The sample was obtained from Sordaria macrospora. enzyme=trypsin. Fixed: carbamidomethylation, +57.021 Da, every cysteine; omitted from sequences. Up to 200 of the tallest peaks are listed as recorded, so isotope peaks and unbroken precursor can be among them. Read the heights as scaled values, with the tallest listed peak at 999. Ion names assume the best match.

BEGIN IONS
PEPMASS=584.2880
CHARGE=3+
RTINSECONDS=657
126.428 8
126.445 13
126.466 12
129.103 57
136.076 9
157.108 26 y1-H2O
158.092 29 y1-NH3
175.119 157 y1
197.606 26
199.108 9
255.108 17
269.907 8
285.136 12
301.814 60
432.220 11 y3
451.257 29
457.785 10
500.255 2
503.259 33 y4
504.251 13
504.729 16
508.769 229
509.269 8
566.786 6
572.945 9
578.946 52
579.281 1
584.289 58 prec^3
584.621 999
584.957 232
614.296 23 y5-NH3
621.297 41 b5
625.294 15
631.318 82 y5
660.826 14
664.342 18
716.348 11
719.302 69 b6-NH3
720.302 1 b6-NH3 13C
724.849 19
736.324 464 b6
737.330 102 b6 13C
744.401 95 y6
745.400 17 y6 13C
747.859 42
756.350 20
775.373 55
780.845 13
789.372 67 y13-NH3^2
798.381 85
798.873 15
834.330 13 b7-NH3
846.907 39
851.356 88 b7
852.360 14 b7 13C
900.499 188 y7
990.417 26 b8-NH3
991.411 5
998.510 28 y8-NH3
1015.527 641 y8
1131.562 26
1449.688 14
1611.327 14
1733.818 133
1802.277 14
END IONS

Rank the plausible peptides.
RTFSEDDRIQAQER
Confidence: 0.99
Not ruled out: -

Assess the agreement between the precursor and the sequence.
Error in ppm: +1.6 (calculated m/z 584.2871).

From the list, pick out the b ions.
b5, b6 and b7.

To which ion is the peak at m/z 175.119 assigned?
m/z 175.119 is assigned as y1, that is, the last residue (R), charge 1+.